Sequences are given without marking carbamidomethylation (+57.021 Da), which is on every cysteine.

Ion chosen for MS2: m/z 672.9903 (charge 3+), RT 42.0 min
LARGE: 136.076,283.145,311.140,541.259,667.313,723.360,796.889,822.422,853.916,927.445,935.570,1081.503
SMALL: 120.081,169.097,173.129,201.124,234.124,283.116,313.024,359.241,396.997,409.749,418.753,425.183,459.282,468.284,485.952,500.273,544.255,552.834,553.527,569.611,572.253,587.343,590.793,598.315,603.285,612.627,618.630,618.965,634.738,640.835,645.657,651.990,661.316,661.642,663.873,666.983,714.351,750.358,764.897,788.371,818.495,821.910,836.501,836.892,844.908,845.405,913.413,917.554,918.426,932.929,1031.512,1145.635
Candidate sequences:
1. YFNFTTEDHKM[+15.9949]VEALR (prob. 0.90)
Modifications: oxidation on M11 | Elemental formula: C90H133N23O28S | Calculated monoisotopic mass: 2015.9411 Da | Intensity explained: 66% | Species: Homo sapiens | Precursor neutral mass: 2015.949 Da
Ions assigned: 120.081 is imm F, 136.076 is imm Y, 283.145 is a2, 311.140 is b2, 359.241 is y3, 425.183 is b3, 500.273 is y8 2+, 544.255 is a4, 569.611 is y14 3+, 572.253 is b4, 587.343 is y5, 618.630 is y15 3+, 618.965 is y15 3+ isotope, 666.983 is p-H2O 3+, 667.313 is p-NH3 3+, 714.351 is y12-H2O 2+, 723.360 is y12 2+, 764.897 is y13-CH4SO 2+, 788.371 is y13-NH3 2+, 796.889 is y13 2+, 821.910 is y14-CH4SO 2+, 844.908 is y14-H2O 2+, 845.405 is y14-NH3 2+, 853.916 is y14 2+, 913.413 is b15-NH3 2+, 918.426 is y15-H2O 2+, 927.445 is y15 2+

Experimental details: The sample analysed here came from Homo sapiens. Enzyme used for proteolysis: trypsin. Which fragmentation method? HCD.